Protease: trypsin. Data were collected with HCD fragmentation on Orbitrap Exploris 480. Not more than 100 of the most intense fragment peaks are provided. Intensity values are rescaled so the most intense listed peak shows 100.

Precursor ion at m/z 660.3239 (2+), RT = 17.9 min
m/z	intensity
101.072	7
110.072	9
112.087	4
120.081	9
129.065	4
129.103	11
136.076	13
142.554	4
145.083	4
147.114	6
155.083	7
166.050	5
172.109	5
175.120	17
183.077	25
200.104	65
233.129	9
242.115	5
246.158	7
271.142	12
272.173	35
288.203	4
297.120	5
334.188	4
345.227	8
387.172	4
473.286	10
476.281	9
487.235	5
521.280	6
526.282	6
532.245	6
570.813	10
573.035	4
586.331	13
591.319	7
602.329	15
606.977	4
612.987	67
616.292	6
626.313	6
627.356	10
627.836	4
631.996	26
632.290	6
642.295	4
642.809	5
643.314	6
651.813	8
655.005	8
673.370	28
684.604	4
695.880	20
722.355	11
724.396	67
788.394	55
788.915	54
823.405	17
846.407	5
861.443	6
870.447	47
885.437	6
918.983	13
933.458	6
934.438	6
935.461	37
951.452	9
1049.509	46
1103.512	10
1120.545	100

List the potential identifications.
AQANFDAEQVAR
Est. probability: 99%

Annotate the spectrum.
175.12 y1, 246.16 y2, 345.23 y3, 473.29 y4, 602.33 y5, 673.37 y6, 788.39 y7, 935.46 y8, 1049.51 y9, 1120.55 y10, 200.10 b2, 271.14 b3, 1103.51 y10-NH3, 616.29 y11-NH3++, 183.08 b2-NH3, 172.11 a2, 651.81 precursor-NH3++, 101.07 imm(Q), 112.09 imm(R-NH3), 120.08 imm(F)

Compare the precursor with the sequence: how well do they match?
A theoretical m/z of 660.3206 puts the error at +5.1 ppm.